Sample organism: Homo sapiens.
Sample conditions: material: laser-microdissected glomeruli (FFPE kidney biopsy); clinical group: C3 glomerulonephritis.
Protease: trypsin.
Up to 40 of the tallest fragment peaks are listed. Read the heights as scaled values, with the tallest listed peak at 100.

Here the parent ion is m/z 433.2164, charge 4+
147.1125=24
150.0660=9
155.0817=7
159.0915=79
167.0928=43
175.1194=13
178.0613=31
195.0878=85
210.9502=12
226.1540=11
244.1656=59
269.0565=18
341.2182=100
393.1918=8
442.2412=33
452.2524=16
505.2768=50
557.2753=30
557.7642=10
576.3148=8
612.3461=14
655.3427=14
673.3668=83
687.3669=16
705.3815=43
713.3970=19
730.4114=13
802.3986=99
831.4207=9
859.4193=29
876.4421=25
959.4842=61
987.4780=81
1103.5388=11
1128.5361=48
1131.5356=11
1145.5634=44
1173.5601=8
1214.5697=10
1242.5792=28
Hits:
  RITC(+57.02)RN(+0.98)GQWSEPPK [low]
  RITC(+57.02)R(+0.98)NGQWSEPPK [low]
Peak identities (top candidate):
147.1125=24 [y1]
150.0660=9 [?]
155.0817=7 [?]
159.0915=79 [imm(W)]
167.0928=43 [?]
175.1194=13 [?]
178.0613=31 [?]
195.0878=85 [?]
210.9502=12 [?]
226.1540=11 [y2-18]
244.1656=59 [y2]
269.0565=18 [?]
341.2182=100 [y3]
393.1918=8 [b6-17^2+]
442.2412=33 [?]
452.2524=16 [y4-18]
505.2768=50 [?]
557.2753=30 [?]
557.7642=10 [?]
576.3148=8 [?]
612.3461=14 [?]
655.3427=14 [?]
673.3668=83 [?]
687.3669=16 [b5]
705.3815=43 [?]
713.3970=19 [?]
730.4114=13 [?]
802.3986=99 [b6]
831.4207=9 [a7]
859.4193=29 [b7]
876.4421=25 [?]
959.4842=61 [a8]
987.4780=81 [b8]
1103.5388=11 [?]
1128.5361=48 [?]
1131.5356=11 [?]
1145.5634=44 [a9]
1173.5601=8 [b9]
1214.5697=10 [?]
1242.5792=28 [b10-18]